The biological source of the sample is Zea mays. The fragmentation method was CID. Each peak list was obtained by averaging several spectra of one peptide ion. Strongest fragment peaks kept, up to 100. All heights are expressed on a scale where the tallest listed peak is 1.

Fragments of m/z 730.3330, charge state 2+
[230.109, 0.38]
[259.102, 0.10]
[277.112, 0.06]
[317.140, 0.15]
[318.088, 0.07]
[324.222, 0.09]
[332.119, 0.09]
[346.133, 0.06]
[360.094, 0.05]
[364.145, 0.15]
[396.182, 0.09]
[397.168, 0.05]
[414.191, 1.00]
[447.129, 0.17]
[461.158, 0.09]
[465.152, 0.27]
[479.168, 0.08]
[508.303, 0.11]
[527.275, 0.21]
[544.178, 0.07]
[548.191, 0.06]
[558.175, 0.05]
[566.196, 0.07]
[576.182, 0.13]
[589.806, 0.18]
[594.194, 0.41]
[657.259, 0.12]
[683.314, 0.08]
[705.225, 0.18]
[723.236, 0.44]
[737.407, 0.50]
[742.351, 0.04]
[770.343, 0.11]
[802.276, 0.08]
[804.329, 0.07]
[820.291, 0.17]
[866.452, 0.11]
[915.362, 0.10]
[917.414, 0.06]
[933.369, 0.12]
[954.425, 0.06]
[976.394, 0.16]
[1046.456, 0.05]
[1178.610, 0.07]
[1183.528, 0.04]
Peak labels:
  414.191 y4
  737.407 y7
  723.236 b6
  594.194 b5
  230.109 y2
  465.152 internal FSDD
  527.275 y5
  705.225 b6-H2O
  820.291 b7
  447.129 internal SDDE
  364.145 b3
  317.140 y3
  576.182 b5-H2O
  933.369 b8
  508.303 internal PIIPS
  866.452 y8
  259.102 b2-H2O
  915.362 b8-H2O
  324.222 internal PII
  461.158 b4-H2O
  396.182 y4-H2O
  802.276 b7-H2O
  479.168 b4
  566.196 a5
  318.088 internal SDD
  277.112 b2
  346.133 b3-H2O
  397.168 y4-NH3
  1046.456 b9
  360.094 internal DDE
  1183.528 y11
Peptide candidates:
  (+42.01)-SFSDDEPIIPSPN	99%
Chemical formula: C64H94N14O25
Monoisotopic mass: 1458.6515 Da
Explained intensity: 82%
Order not shown by the fragments: S1-F2, P12-N13